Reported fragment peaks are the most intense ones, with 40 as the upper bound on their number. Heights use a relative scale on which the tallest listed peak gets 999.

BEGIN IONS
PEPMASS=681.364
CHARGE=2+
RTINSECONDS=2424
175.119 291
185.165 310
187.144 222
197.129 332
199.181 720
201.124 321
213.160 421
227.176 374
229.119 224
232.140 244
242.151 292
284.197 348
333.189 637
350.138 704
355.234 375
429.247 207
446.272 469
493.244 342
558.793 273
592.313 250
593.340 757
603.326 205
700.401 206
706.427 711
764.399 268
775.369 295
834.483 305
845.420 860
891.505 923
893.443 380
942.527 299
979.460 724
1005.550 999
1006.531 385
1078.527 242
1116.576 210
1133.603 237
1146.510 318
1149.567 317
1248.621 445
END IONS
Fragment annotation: 175.119 [y1 +R] | 232.140 [y2 +G] | 333.189 [y3 +T] | 446.272 [y4 +I] | 593.340 [y5 +F] | 706.427 [y6 +L] | 834.483 [y7 +Q] | 891.505 [y8 +G] | 1005.550 [y9 +N] | 429.247 [y4-NH3] | 1116.576 [y10-H2O] | 558.793 [y10-H2O^2]
Candidate: INENGQLFITGR
Assignment confidence: 99%
Modified residues: none | Elemental formula: C59H96N18O19 | Calculated mass: 1360.7099 Da | Cleavages seen: 9 of 11 | Order not fixed by the main ion series: I1-E3

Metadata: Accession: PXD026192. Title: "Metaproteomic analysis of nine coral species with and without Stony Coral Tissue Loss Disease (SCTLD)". Metaproteomic survey of the coral holobiont in nine reef-building coral species sampled as apparently healthy colonies or colonies with Stony Coral Tissue Loss Disease (SCTLD), to find molecular traits of disease progression shared across species. The runs here cover six species. Experimental condition: organism: Pseudodiploria strigosa; material: coral nubbin (tissue with skeleton). The digesting enzyme was trypsin. Note that the instrument was Orbitrap Fusion Lumos.